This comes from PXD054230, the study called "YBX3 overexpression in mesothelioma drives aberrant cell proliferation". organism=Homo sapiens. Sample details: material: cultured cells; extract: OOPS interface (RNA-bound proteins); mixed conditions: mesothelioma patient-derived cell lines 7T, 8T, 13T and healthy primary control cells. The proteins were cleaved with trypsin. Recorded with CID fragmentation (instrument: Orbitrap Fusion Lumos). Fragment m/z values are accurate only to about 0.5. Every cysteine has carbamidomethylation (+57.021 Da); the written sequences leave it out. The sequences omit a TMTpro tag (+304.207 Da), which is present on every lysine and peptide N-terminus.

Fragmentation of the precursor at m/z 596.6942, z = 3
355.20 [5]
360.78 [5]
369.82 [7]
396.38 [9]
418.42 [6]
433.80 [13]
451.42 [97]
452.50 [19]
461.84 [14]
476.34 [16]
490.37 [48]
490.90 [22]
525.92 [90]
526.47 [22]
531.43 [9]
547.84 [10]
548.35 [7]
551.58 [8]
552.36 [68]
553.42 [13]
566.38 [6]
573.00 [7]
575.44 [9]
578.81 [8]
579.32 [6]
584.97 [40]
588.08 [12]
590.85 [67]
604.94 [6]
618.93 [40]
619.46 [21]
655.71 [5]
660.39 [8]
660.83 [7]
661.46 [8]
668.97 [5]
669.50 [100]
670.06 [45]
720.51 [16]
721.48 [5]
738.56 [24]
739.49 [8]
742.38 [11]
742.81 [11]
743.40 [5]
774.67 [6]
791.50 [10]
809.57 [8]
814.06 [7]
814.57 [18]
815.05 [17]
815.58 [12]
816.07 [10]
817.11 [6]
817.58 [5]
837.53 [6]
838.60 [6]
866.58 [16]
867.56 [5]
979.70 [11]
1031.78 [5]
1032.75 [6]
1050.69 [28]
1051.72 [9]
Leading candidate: GNPPPVIAWTK - 0.99
PTMs: only the fixed ones | Elemental formula: C72[13C]14H136N16[15N]4O20 | Matched intensity: 64% | Bonds covered: 6 of 10 | Measured neutral mass: 1787.061 Da | Stretches of unproven order: G1-N2, P3-V6
Annotated peaks:
369.82	y3 2+
433.80	b6 2+
451.42	y1
452.50	y1 iso1
461.84	y5 2+
476.34	b2
490.37	b7 2+
525.92	b8 2+
552.36	y2
553.42	y2 iso1
590.85	p-H2O 3+
618.93	b9 2+
660.39	b10-H2O 2+
669.50	b10 2+
720.51	y3-H2O
738.56	y3
739.49	y3 iso1
791.50	y4-H2O
809.57	y4
866.58	b6
867.56	b6 iso1
979.70	b7
1032.75	b8-H2O
1050.69	b8
1051.72	b8 iso1